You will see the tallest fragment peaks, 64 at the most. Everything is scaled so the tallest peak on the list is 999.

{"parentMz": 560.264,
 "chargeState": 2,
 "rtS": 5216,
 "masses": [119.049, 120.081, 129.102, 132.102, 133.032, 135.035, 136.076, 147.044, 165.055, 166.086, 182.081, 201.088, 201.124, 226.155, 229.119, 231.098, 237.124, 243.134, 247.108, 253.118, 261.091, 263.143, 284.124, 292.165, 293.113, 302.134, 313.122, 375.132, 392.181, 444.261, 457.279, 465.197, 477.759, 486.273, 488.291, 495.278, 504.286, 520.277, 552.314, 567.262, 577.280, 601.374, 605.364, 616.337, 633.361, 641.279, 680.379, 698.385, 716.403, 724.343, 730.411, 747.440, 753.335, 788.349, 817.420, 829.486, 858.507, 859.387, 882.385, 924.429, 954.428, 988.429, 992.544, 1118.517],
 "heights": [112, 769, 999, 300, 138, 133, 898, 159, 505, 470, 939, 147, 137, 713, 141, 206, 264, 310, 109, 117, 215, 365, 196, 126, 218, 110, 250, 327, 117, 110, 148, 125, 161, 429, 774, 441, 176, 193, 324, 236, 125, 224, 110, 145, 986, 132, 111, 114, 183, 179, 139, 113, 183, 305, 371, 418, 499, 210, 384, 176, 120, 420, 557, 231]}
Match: KYAM(ox)MFAEL (possible) / KYAMM(ox)FAEL (possible)
The site of the modification is ambiguous.
Measured neutral mass: 1118.513 Da
Assigned peaks, assuming the first:
Imm-Y: 136.076
Imm-F: 120.081
b8: 988.429
y2-H2O: 243.134
b6: 788.349
y1: 132.102
b7: 859.387
b8-CH4SO: 924.429
b5: 641.279
b2: 292.165
b5-CH4SO: 577.280
b4-NH3^2: 247.108
Further peaks fit a co-eluting peptide: KYLDIPKML [z=2] - y2 263.143, y4 488.291, b4 520.277, y5 601.374, b5 633.361, y6 716.403, b6 730.411, y7 829.486, b7 858.507, y8 992.544

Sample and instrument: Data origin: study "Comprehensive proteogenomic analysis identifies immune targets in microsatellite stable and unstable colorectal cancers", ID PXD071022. In terms of species, the sample is from Homo sapiens. The sample: material: primary tumor tissue (large intestine); clinical group: colorectal adenocarcinoma; extract: HLA class I peptides (W6/32 immunoprecipitation). The samples were not digested with a protease. MS instrument: Orbitrap Ascend.